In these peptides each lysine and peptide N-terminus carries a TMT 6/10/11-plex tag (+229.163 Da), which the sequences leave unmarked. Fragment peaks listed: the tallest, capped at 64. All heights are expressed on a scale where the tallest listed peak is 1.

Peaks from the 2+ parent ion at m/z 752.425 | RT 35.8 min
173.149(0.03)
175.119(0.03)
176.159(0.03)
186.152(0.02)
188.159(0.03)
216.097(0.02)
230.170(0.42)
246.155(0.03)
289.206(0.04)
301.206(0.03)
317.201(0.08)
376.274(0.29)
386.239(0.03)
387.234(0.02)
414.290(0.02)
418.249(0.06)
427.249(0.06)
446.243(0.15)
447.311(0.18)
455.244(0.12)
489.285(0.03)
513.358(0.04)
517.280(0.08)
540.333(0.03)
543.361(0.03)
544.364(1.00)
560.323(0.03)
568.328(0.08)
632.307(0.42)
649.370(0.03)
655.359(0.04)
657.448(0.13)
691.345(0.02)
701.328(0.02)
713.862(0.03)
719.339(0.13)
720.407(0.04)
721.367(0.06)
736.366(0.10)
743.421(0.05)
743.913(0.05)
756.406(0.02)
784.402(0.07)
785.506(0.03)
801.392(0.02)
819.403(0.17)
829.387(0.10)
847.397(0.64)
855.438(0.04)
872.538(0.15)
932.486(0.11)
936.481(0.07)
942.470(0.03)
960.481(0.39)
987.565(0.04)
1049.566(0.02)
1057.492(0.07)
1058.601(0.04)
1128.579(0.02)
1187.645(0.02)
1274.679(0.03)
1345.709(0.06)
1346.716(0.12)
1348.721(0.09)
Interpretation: SEADSQIPAK
Posterior probability: 0.99
Modified residues: only the fixed ones
Chemical formula: C59[13C]8H112N14[15N]2O22
Theoretical neutral mass: 1502.8346 Da
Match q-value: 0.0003
Identified fragments:
ion	m/z
internal-SQ	216.10
cleaved tag	230.17
a1+	289.21
b1+	317.20
y1+	376.27
a2+	418.25
b2+	446.24
y2+	447.31
a3+	489.29
b3+	517.28
y3+	544.36
b4+	632.31
y4+	657.45
a5+	691.35
b5-H2O+	701.33
b5+	719.34
precursor-H2O++	743.42
precursor-NH3++	743.91
y5+	785.51
a6+	819.40
b6-H2O+	829.39
b6+	847.40
y6+	872.54
a7+	932.49
b7-H2O+	942.47
b7+	960.48
y7+	987.57
y8+	1058.60
b9+	1128.58
y9+	1187.65

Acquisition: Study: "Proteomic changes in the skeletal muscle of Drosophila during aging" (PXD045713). The sample under study is from Drosophila melanogaster. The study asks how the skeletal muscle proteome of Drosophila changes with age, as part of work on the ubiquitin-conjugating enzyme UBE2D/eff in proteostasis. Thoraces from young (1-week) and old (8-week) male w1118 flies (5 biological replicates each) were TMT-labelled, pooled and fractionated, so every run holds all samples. The sample: run type: fraction series; strain: w1118; material: thorax (skeletal muscle), male; mixed conditions: age 1 week and 8 weeks; fraction: 3. The peptides come from proteins digested with trypsin. Tandem mass spectra were obtained on Orbitrap Fusion by means of HCD fragmentation.